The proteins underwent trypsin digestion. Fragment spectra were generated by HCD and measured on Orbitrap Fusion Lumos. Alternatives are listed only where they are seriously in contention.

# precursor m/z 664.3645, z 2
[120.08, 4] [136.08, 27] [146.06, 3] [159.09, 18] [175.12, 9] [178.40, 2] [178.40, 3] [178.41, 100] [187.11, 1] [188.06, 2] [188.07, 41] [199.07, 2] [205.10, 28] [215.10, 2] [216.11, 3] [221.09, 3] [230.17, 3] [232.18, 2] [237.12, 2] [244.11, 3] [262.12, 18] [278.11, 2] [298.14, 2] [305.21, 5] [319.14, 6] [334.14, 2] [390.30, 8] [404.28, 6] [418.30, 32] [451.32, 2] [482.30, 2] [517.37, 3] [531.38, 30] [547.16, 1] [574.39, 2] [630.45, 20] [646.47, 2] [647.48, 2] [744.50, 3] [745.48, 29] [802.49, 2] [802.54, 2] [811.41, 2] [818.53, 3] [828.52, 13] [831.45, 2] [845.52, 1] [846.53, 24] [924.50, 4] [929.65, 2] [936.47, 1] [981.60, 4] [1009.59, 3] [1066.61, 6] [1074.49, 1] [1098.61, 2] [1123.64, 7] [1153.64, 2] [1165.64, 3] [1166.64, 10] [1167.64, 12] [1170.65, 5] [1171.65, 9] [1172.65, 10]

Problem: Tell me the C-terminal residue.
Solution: The residue is tryptophan (W).

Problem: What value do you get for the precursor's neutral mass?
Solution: 1326.714 Da. Working: subtract the proton mass 1.00728 from the m/z, then multiply by 2.

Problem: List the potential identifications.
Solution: [TMTpro]-IIVDTYGGW - confident

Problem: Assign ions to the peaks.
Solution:
* 205.10 = y1
* 262.12 = y2
* 319.14 = y3
* 418.30 = b1
* 531.38 = b2
* 630.45 = b3
* 745.48 = b4
* 846.53 = b5
* 1009.59 = b6
* 1066.61 = b7
* 1123.64 = b8
* 244.11 = y2-H2O
* 828.52 = b5-H2O
* 390.30 = a1
* 818.53 = a5
* 981.60 = a6
* 187.11 = int(VD-CO)
* 215.10 = int(VD)
* 221.09 = int(YG)
* 278.11 = int(YGG)
* 136.08 = imm. Y
* 159.09 = imm. W
* 305.21 = intact tag

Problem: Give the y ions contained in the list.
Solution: y1, y2 and y3.

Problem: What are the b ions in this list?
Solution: b1, b2, b3, b4, b5, b6, b7 and b8.

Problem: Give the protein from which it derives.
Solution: S-adenosylmethionine synthase isoform type-1 (MAT1A, Q00266), residues 266 to 274; it is shared, with other genes numbering 1.